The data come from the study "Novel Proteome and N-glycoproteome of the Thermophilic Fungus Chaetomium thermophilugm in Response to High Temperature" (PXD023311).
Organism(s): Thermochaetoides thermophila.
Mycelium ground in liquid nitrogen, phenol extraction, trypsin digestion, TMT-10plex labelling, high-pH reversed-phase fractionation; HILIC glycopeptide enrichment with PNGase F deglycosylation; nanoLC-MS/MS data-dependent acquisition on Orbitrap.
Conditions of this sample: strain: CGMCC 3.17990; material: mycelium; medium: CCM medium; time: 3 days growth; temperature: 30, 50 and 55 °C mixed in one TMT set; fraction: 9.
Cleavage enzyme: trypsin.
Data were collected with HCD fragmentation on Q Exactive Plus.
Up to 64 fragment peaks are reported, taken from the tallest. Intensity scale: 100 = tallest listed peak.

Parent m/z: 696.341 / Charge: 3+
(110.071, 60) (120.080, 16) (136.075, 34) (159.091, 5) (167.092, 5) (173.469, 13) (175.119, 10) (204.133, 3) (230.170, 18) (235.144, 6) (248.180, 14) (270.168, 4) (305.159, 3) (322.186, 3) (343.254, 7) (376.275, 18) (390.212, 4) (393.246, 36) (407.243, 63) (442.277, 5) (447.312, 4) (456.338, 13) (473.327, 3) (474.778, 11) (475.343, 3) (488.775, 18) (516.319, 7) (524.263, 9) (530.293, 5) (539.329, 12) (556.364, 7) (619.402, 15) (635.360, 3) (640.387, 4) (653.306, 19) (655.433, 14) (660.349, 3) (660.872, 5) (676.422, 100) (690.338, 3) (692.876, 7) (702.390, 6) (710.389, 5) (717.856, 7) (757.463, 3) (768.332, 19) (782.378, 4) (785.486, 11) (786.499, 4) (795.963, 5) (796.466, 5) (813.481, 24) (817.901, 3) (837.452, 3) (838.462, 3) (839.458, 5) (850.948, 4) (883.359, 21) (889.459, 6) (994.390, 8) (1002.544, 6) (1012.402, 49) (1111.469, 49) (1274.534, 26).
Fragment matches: 110.071 = H immonium; 120.080 = F immonium; 136.075 = Y immonium; 175.119 = y1; 230.170 = whole tag; 305.159 = y2-NH3; 322.186 = y2; 343.254 = b1; 407.243 = b5²⁺; 456.338 = b2; 488.775 = b6²⁺; 524.263 = y4; 619.402 = b3; 653.306 = y5; 660.349 = b9²⁺; 676.422 = b4; 690.338 = prec-H2O³⁺; 717.856 = b10²⁺; 768.332 = y6; 782.378 = b11²⁺; 785.486 = a5; 813.481 = b5; 817.901 = b12²⁺; 883.359 = y7; 994.390 = y8-H2O; 1012.402 = y8; 1111.469 = y9; 1274.534 = y10
Peptide: [+229.1629]-LLYGHYVEDDEAMFR - almost certain, 99%
Mods: a TMT 6/10/11-plex tag on the N-terminus
Molecular formula: C92[13C]4H140N21[15N]O28S
Calculated mass: 2086.0033 Da
Explained intensity: 71%
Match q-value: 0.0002
Organism: Chaetomium thermophilum
Measured neutral mass: 2086.001 Da
Order not shown by the fragments: none